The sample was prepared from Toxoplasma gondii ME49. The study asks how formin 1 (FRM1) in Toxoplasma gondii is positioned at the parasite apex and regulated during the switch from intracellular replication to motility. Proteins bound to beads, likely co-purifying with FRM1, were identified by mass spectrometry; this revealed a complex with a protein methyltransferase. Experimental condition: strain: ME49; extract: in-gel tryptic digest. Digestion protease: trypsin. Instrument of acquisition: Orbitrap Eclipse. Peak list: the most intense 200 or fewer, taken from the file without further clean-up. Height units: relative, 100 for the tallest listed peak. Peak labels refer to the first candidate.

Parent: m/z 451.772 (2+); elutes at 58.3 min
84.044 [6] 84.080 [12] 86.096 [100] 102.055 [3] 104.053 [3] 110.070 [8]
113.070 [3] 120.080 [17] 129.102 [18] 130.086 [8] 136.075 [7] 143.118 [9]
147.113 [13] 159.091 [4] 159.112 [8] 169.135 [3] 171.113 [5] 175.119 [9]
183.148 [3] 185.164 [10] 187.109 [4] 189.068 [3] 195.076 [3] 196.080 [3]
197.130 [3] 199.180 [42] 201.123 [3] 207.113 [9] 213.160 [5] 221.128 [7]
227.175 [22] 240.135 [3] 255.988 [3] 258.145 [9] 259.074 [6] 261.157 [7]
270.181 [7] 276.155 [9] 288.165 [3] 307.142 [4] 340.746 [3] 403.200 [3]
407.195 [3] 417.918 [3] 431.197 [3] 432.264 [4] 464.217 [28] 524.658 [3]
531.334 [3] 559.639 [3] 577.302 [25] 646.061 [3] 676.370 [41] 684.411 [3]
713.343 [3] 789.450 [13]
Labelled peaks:
y(1) +K: 147.113
y(2) +E: 276.155
y(3) +M: 407.195
y(4) +G: 464.217
y(5) +I: 577.302
y(6) +V: 676.370
y(7) +L: 789.450
b(2) +LL: 227.175
y(1)-H2O: 129.102
y(1)-NH3: 130.086
y(2)-H2O: 258.145
a(2): 199.180
internal IG-CO: 143.118
internal IG: 171.113
internal LV-CO: 185.164
internal GM: 189.068
internal LV: 213.160
internal VIG: 270.181
internal IGME: 431.197
imm. E-H2O: 84.044
imm. K-NH3: 84.080
imm. L/I: 86.096
imm. E: 102.055
imm. M: 104.053
Suggested sequence: LLVIGMEK
Estimated confidence: confident, 99%
Formula: C41H75N9O11S | Monoisotopic mass: 901.5307 Da | Matched intensity: 72% | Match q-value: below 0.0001 | Order not fixed by the main ion series: none